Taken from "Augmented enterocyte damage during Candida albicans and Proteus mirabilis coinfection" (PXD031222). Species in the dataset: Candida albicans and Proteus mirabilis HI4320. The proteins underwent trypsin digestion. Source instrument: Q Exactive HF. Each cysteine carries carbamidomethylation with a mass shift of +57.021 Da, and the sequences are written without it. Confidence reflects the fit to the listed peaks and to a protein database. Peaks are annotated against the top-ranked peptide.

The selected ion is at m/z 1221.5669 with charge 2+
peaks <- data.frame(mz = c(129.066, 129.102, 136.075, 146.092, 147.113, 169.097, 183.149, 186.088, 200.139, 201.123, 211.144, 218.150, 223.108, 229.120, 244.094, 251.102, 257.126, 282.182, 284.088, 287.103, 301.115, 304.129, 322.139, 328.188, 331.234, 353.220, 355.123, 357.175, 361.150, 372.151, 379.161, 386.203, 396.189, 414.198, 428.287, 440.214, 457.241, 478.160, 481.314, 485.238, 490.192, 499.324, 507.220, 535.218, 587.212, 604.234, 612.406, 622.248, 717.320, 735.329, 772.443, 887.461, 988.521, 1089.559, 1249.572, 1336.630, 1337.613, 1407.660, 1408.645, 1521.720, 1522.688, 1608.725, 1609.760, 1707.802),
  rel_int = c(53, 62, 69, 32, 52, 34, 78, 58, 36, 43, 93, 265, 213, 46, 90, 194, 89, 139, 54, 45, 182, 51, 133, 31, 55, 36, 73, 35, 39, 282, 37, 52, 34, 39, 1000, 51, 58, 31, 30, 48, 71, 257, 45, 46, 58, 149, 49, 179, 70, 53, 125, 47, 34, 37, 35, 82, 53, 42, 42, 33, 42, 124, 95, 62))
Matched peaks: 147.113 y1, 218.150 y2, 331.234 y3, 428.287 y4, 499.324 y5, 612.406 y6, 772.443 y7, 887.461 y8, 988.521 y9, 1089.559 y10, 1336.630 y12, 1407.660 y13, 1521.720 y14, 1608.725 y15, 1707.802 y16, 251.102 b2, 322.139 b3, 379.161 b4, 507.220 b5, 622.248 b6, 735.329 b7, 129.102 y1-18, 200.139 y2-18, 201.123 y2-17, 304.129 b3-18, 361.150 b4-18, 490.192 b5-17, 604.234 b6-18, 717.320 b7-18, 223.108 a2, 129.066 int AG, 169.097 int AP, 183.149 int PL-28, 186.088 int GQ, 211.144 int PL, 229.120 int DI, 244.094 int QD, 257.126 int AGQ, 282.182 int LAP, 301.115 int GQD, 328.188 int DIV, 353.220 int APLA, 357.175 int QDI, 372.151 int AGQD, 414.198 int GQDI, 478.160 int CTTN[Deamidated], 136.075 Y immonium
Proposed sequence: SYAGQDIVSNASCTTN[Deamidated]CLAPLAK (99%)
Calculated monoisotopic mass: 2441.1203 Da
Bonds covered: 20 of 22
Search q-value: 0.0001
Species: Proteus mirabilis
Observed mass: 2441.119 Da
Stretches of unproven order: S1-Y2, S12-C13